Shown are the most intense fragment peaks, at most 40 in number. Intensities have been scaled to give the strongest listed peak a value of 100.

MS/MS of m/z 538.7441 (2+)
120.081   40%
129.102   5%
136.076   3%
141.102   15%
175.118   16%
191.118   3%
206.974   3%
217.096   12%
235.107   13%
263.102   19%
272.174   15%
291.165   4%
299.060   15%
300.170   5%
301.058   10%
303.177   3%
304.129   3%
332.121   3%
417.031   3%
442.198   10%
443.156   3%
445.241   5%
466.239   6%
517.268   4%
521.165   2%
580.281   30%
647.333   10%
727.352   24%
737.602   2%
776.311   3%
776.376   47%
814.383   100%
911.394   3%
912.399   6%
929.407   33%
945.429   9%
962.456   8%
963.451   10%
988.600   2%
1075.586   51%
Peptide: FDSFNYQR
Reliability: 99%
Runners-up: none in contention
Mods: none; Calculated monoisotopic mass: 1075.4723 Da; Precursor error: +1.2 ppm; Explained intensity: 53%; Backbone bonds with an ion: 7 of 7; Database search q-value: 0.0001
Peak labels:
m/z 814.383: y6
m/z 120.081: imm. F
m/z 929.407: y7
m/z 580.281: y4
m/z 727.352: y5
m/z 263.102: b2
m/z 175.118: y1
m/z 235.107: a2
m/z 466.239: y3
m/z 332.121: b3-H2O
m/z 136.076: imm. Y
m/z 911.394: y7-H2O
m/z 303.177: y2

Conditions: Origin (species): Arabidopsis thaliana. Recorded for this sample: strain: Col-0; extract: anti-YFP co-immunoprecipitate. Proteins were proteolysed with trypsin. The instrument was Q Exactive. Note that fragments of known charge are reported as if singly charged.